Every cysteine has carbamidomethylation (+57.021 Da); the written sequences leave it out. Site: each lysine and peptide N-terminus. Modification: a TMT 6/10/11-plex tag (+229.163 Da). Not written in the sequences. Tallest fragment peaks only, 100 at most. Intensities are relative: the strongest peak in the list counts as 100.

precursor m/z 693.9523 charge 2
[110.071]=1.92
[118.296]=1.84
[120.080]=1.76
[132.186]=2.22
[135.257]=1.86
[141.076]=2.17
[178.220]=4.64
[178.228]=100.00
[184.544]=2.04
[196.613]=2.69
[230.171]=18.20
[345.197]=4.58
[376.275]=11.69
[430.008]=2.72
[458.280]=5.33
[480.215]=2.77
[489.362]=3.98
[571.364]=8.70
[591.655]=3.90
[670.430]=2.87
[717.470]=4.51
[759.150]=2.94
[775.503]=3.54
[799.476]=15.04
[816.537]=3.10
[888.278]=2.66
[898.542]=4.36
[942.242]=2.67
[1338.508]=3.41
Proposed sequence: DLLVEVIK, 0.99
Modified residues: only the fixed ones; Formula: C59[13C]8H117N11[15N]2O17; Mass error: +0.1 ppm; Cleavages seen: 7 of 7; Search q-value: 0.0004; From protein: Insulin-like peptide INSL6 (Insl6, Q9WV41)
Ions assigned:
mz,ion
230.171,whole tag
799.476,b5
376.275,y1
571.364,b3
458.280,b2
345.197,b1
717.470,y4
898.542,b6
489.362,y2
816.537,y5
670.430,b4

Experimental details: Taxonomy: Rattus norvegicus. Proteins were cut into peptides with trypsin. The peptide ions were fragmented by HCD; the mass spectrometer was Q Exactive.